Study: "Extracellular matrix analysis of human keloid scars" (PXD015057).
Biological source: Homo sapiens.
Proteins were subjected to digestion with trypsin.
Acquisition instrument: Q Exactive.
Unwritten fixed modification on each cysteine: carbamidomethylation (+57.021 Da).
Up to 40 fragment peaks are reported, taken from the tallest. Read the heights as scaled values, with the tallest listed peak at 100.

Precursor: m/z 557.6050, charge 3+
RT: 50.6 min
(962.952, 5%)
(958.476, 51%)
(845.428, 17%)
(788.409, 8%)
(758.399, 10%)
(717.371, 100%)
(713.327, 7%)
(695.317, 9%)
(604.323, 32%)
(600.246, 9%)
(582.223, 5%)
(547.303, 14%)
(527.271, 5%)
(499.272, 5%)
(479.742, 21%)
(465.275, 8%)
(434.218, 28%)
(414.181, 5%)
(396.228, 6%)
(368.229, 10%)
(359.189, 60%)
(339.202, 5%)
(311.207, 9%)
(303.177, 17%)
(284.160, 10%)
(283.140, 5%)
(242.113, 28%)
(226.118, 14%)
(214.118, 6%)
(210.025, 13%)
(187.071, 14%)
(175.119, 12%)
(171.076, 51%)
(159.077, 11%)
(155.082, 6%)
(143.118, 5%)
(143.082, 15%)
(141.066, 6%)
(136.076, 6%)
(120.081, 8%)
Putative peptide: GEMGPAGIP[Oxidation]GAP[Oxidation]GLMGAR (confident)
Mods: oxidation on P9 and oxidation on P12
Elemental formula: C69H115N21O23S2
Precursor mass error: +0.9 ppm
Explained intensity: 83%
Backbone bonds with an ion: 11 of 17
Order not shown by the fragments: G1-E2, M3-G7, G16-A17
Annotated peaks:
(962.952, 5%) = unknown
(958.476, 51%) = y10
(845.428, 17%) = y9
(788.409, 8%) = y8
(758.399, 10%) = unknown
(717.371, 100%) = y7
(713.327, 7%) = b8
(695.317, 9%) = b8-H2O
(604.323, 32%) = y6
(600.246, 9%) = b7
(582.223, 5%) = unknown
(547.303, 14%) = y5
(527.271, 5%) = unknown
(499.272, 5%) = unknown
(479.742, 21%) = y10 2+
(465.275, 8%) = unknown
(434.218, 28%) = y4
(414.181, 5%) = unknown
(396.228, 6%) = unknown
(368.229, 10%) = unknown
(359.189, 60%) = y7 2+
(339.202, 5%) = int(PAGI)
(311.207, 9%) = unknown
(303.177, 17%) = y3
(284.160, 10%) = int(GIP[Oxidation])
(283.140, 5%) = int(GPAG)
(242.113, 28%) = int(P[Oxidation]GA)
(226.118, 14%) = int(GPA)
(214.118, 6%) = unknown
(210.025, 13%) = unknown
(187.071, 14%) = b2
(175.119, 12%) = y1
(171.076, 51%) = int(P[Oxidation]G)
(159.077, 11%) = a2
(155.082, 6%) = int(GP)
(143.118, 5%) = unknown
(143.082, 15%) = int(P[Oxidation]G-CO)
(141.066, 6%) = unknown
(136.076, 6%) = unknown
(120.081, 8%) = unknown